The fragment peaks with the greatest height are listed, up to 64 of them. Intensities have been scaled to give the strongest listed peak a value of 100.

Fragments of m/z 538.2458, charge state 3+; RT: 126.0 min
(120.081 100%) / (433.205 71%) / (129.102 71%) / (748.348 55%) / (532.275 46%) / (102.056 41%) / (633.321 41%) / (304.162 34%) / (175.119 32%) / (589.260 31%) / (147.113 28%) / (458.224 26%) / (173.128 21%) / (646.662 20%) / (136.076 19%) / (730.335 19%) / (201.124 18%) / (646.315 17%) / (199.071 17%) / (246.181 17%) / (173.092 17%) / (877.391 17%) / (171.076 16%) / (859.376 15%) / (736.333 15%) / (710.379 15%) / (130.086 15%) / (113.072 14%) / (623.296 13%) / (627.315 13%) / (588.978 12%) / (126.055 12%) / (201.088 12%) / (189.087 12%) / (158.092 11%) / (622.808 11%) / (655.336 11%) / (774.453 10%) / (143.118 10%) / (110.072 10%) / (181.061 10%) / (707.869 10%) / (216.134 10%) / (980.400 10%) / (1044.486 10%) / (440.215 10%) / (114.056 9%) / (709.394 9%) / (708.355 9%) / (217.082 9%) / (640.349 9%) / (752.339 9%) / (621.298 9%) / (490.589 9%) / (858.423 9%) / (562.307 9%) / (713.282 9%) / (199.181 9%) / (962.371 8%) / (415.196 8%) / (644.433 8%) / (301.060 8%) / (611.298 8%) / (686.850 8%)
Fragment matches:
y1	175.12
y2	304.16
y3	433.21
y4	532.28
y5	633.32
y6	748.35
y7	877.39
b1	114.06
b2	201.09
b4	458.22
b5	589.26
b6	736.33
b8	980.40
y1-NH3	158.09
y3-H2O	415.20
y6-H2O	730.34
y7-H2O	859.38
b4-H2O	440.22
a2	173.09
internal TV-CO	173.13
internal DT-CO	189.09
internal DT-H2O	199.07
internal TV	201.12
internal SK	216.13
internal DT	217.08
imm E	102.06
imm F	120.08
Best candidate: [Acetyl]-ASKEMFEDTVEER [0.99]
Modifications: acetylation on the N-terminus | Formula: C67H105N17O27S | Explained intensity: 59% | From protein: Histone-binding protein RBBP7 (RBBP7, Q16576) | Organism: Homo sapiens | Order not fixed by the main ion series: K3-E4

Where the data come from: The sample originates from Homo sapiens. Sample details: strain: HCC1143; material: cells; extract: HLA class I bound peptides (immunoprecipitation); method: Q Exactive. Precursor fragmentation: HCD.